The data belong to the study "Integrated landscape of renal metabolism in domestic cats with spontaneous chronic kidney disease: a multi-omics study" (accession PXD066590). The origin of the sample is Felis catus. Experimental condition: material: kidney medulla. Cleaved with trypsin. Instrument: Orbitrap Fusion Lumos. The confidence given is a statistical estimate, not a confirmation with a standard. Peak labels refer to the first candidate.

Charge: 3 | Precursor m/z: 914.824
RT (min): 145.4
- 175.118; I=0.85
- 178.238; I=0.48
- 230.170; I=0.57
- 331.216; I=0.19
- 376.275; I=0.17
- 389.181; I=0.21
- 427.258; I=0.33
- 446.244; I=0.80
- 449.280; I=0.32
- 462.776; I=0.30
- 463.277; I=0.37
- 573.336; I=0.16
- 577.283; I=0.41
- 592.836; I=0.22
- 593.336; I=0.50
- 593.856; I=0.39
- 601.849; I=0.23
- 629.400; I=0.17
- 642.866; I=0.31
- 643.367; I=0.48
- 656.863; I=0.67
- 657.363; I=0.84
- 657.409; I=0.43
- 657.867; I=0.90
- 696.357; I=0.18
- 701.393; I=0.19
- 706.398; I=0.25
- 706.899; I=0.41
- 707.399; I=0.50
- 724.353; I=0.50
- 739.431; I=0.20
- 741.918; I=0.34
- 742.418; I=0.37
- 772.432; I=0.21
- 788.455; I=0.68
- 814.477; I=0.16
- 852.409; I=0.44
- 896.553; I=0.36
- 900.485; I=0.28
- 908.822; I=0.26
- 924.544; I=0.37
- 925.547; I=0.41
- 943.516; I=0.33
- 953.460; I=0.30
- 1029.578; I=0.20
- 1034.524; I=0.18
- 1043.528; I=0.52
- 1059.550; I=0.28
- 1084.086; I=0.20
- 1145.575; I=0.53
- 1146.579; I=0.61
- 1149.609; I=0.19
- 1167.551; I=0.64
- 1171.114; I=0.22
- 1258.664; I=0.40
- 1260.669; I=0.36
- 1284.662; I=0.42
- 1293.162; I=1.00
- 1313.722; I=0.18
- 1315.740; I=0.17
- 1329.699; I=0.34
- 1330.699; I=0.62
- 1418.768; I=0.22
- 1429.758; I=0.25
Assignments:
175.118 y1 +R
657.409 y6
772.432 y7 +D
593.856 y9++ +GK[TMT6plex]
1315.740 y10 +E
788.455 y12++ +LF
331.216 b1 +[TMT6plex]-T
446.244 b2 +D
577.283 b3 +M
724.353 b4 +F
852.409 b5 +Q
953.460 b6 +T
1167.551 b8 +VD
1043.528 b14++
1171.114 b17++ +LAA
1284.662 b19++ +VQ
1034.524 b7-H2O
696.357 a4
908.822 parent-H2O+++
230.170 intact tag
Proposed peptide: [TMT6plex]-TDMFQTVDLFEGK[TMT6plex]DLAAVQR
Chance of being right: 99%
PTMs: a TMT 6/10/11-plex tag on the N-terminus and a TMT 6/10/11-plex tag on K13
Molecular formula: C116[13C]8H198N28[15N]2O37S
Backbone bonds with an ion: 13 of 19
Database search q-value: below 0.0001
Protein match: Transgelin (TAGLN, A0ABI8ADB1)
Protein's organism: Felis catus
Stretches of unproven order: V7-D8, L9-F10, G12-K13, L15-A17, V18-Q19
Probable second peptide in the scan: [TMT6plex]-RLEQPAPYQVALSDELQALVDR, 3+, precursor 914.17. Ions: y5 573.336, y6 701.393, y7 814.477, b6 924.544, y8 943.516, y10 1145.575, y11 1258.664, y12 1329.699